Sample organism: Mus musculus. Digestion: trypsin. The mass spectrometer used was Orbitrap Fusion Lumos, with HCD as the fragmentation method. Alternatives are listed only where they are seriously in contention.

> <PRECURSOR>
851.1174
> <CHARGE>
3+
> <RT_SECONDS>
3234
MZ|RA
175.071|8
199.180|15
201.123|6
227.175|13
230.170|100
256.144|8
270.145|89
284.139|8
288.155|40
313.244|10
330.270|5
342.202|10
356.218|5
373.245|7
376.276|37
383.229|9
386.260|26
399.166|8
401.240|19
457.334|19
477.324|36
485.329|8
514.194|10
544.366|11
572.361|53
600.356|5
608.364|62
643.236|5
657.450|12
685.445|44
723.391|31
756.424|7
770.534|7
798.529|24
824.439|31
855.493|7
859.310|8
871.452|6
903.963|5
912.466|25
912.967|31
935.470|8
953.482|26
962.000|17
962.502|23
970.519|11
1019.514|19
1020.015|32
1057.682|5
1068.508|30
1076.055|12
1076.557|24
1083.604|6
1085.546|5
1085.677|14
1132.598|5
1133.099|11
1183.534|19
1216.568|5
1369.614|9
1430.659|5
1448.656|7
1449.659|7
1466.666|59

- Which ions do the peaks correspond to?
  [(175.07, "b2"), (199.18, "int(IL-CO)"), (201.12, "int(SI)"), (227.18, "int(IL)"), (230.17, "intact tag"), (256.14, "int(PW-CO)"), (270.15, "b3-H2O"), (284.14, "int(PW)"), (288.16, "b3"), (342.20, "int(LLD)"), (373.25, "a4"), (376.28, "y1"), (383.23, "b4-H2O"), (399.17, "int(PWD)"), (401.24, "b4"), (457.33, "int(VK[+229.1629])"), (477.32, "y2"), (514.19, "int(PWDD)"), (572.36, "int(DVK[+229.1629])"), (608.36, "y3"), (643.24, "int(PWDDE)"), (685.45, "int(LDVK[+229.1629])"), (723.39, "y4"), (756.42, "int(K[+229.1629]PWD)"), (824.44, "y5"), (912.47, "y11^2+"), (912.97, "y11^2+ 13C"), (935.47, "y6-H2O"), (953.48, "y6"), (962.00, "y12^2+"), (962.50, "y12^2+ 13C"), (1019.51, "y13^2+"), (1020.02, "y13^2+ 13C"), (1057.68, "a8"), (1068.51, "y7"), (1076.06, "y14^2+"), (1076.56, "y14^2+ 13C"), (1085.68, "b8"), (1132.60, "y15^2+"), (1133.10, "y15^2+ 13C"), (1183.53, "y8"), (1369.61, "y9"), (1448.66, "y10-H2O"), (1449.66, "y10-H2O 13C"), (1466.67, "y10")]

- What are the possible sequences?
  SSILLDVK[+229.1629]PWDDETDMTK[+229.1629]
Probability: 0.99

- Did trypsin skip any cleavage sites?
  No, none.

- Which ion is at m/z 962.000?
  That peak, m/z 962.000, is y12^2+: the last 12 residues (VKPWDDETDMTK), charge 2+.